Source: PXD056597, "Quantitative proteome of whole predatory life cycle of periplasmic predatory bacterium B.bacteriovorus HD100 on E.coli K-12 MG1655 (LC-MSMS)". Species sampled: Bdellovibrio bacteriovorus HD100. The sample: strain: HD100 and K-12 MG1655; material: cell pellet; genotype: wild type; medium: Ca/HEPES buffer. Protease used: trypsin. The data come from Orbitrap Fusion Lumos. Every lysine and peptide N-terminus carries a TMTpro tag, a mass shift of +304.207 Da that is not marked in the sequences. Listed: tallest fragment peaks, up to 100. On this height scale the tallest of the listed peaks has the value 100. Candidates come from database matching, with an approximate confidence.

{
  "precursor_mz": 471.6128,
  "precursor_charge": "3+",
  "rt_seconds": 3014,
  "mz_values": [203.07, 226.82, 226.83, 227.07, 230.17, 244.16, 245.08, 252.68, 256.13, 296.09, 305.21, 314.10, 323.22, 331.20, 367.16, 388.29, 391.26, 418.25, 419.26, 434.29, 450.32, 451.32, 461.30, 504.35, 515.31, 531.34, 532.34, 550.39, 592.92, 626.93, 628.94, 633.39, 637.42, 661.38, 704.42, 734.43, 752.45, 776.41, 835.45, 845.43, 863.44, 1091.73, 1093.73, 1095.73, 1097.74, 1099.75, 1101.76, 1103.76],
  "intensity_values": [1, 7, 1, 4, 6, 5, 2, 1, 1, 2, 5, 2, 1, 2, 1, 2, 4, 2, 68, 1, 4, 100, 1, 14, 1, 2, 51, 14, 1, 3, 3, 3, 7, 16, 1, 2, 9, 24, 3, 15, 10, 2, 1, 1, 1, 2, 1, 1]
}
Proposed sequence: NIEDSVK
Match probability: 99%
Lower-ranked matches: nothing close
Mods: only the fixed ones | Precursor error: -0.2 ppm | Share of listed intensity explained: 86% | Bond coverage: 6 of 6 | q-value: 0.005 | Source protein: Alanine dehydrogenase (alaDH, Q6MKC3) | Residues: 224-230 | Measured neutral mass: 1411.817 Da | Residues whose order the peaks leave open: none
Ions assigned: {"203.07": "int. DS", "227.07": "int. ED-H2O", "245.08": "int. ED", "305.21": "cleaved tag", "391.26": "a1", "419.26": "b1", "434.29": "y1-NH3", "451.32": "y1", "504.35": "a2", "515.31": "b2-NH3", "532.34": "b2", "550.39": "y2", "633.39": "a3", "637.42": "y3", "661.38": "b3", "734.43": "y4-H2O", "752.45": "y4", "776.41": "b4", "835.45": "a5", "845.43": "b5-H2O", "863.44": "b5"}